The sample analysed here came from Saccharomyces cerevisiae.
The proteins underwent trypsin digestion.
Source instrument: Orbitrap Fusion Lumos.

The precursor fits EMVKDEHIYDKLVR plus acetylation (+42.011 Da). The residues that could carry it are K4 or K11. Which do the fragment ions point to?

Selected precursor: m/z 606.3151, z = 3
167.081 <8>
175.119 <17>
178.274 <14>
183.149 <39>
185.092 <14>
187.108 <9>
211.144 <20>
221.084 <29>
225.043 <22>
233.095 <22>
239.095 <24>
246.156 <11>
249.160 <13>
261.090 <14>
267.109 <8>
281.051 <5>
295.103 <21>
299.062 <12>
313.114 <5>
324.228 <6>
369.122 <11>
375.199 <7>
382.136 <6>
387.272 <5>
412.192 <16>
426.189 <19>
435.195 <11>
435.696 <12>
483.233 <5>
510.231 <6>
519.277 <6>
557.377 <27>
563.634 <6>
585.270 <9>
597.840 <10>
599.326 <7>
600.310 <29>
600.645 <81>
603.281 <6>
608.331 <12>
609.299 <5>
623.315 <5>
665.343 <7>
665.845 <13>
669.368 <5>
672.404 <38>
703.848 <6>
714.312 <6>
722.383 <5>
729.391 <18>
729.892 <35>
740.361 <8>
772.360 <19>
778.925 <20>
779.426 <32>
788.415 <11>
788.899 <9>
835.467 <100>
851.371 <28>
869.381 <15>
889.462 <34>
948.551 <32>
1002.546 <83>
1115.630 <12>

With the modification on K11 there is a fit to y5 at 672.404, y6 at 835.467 and y7 at 948.551; with it on K4 there is not. K11 is the modified position, so the peptide reads EMVKDEHIYDK[+42.0106]LVR.

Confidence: 0.90
Ions assigned:
175.119,y1
233.095,a2
261.090,b2
267.109,int(EH)
382.136,int(DEH)
387.272,y3
426.189,b7-H2O^2+
435.195,b7^2+
435.696,b7^2+ M+1
510.231,int(KDEH)
557.377,y4
585.270,b5-H2O
600.310,p-H2O^3+
603.281,b5
665.343,y10^2+
672.404,y5
714.312,b6-H2O
729.391,y11^2+
778.925,y12^2+
779.426,y12^2+ M+1
835.467,y6
851.371,b7-H2O
869.381,b7
948.551,y7